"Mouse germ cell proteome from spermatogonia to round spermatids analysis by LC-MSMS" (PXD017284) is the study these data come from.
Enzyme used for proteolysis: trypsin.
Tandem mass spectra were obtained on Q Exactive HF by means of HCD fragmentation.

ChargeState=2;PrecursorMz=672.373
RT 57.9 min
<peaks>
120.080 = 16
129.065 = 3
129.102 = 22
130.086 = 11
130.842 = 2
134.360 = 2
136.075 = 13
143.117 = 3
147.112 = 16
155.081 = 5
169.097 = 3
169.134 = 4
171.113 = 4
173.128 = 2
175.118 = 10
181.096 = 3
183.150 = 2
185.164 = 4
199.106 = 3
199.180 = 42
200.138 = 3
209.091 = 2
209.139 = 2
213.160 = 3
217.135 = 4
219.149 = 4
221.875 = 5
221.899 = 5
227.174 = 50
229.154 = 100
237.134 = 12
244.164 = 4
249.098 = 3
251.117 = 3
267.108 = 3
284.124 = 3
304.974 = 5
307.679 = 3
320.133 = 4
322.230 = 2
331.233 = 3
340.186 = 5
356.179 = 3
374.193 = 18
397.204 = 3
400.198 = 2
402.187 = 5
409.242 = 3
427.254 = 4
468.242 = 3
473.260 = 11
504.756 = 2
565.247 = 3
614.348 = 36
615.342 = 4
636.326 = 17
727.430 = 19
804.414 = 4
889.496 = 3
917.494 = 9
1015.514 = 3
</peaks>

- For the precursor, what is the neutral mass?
  1342.731 Da = 2 × (m/z − 1.00728).

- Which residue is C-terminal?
  Leucine or isoleucine, i.e. L/I.

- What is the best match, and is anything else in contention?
  VHHVYPALPTPL 99%

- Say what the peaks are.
  229.154: y2 | 374.193: b3 | 636.326: b5 | 136.075: Y immonium | 237.134: b2 | 473.260: b4 | 917.494: b8 | 427.254: y4 | 804.414: b7 | 356.179: b3-H2O | 409.242: y4-H2O | 889.496: a8 | 400.198: internal HVY | 209.139: a2

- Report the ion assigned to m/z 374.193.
  The peak at m/z 374.193 comes from b3, that is, the first 3 residues (VHH), charge 1+.

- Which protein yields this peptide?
  Nuclear envelope pore membrane protein POM 121 (Pom121, Q8K3Z9), residues 169 to 180.

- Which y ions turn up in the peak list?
  y2 and y4.